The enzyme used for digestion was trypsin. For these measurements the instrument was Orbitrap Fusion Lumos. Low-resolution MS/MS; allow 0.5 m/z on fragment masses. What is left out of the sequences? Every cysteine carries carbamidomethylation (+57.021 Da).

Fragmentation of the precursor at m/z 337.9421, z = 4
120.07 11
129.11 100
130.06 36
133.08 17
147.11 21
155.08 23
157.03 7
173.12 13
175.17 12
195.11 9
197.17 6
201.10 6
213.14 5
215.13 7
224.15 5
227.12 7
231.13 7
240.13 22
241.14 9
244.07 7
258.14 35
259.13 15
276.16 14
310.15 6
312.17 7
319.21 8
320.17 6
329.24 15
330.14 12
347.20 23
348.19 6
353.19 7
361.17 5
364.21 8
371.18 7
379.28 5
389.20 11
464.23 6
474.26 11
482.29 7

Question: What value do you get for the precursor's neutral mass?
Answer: The value is 1347.739 Da, the product of (m/z − 1.00728) and 4.

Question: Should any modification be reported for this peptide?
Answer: No reportable modification.

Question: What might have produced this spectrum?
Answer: KFAIDQEKLEK, 99%

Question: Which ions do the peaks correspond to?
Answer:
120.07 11 imm F
129.11 100 y1-H2O+
130.06 36 unassigned
133.08 17 unassigned
147.11 21 y1+
155.08 23 unassigned
157.03 7 unassigned
173.12 13 unassigned
175.17 12 unassigned
195.11 9 y3++
197.17 6 unassigned
201.10 6 unassigned
213.14 5 unassigned
215.13 7 unassigned
224.15 5 unassigned
227.12 7 unassigned
231.13 7 unassigned
240.13 22 unassigned
241.14 9 unassigned
244.07 7 unassigned
258.14 35 b2-H2O+ or y2-H2O+
259.13 15 unassigned
276.16 14 y2+ or b2+
310.15 6 unassigned
312.17 7 unassigned
319.21 8 a3+
320.17 6 unassigned
329.24 15 b3-H2O+
330.14 12 unassigned
347.20 23 b3+
348.19 6 unassigned
353.19 7 unassigned
361.17 5 unassigned
364.21 8 unassigned
371.18 7 y3-H2O+
379.28 5 unassigned
389.20 11 y3+
464.23 6 unassigned
474.26 11 unassigned
482.29 7 unassigned

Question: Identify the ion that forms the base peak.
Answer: m/z: 129.11 | Ion: y1-H2O+ | Description: the last residue (K), charge 1+ after loss of water

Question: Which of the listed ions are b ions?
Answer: b3.

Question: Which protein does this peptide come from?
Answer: Transaldolase B (talB, P0A871), residues 301 to 311.

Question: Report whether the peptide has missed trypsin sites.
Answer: Yes, 2; the enzyme did not cut after K1 and K8.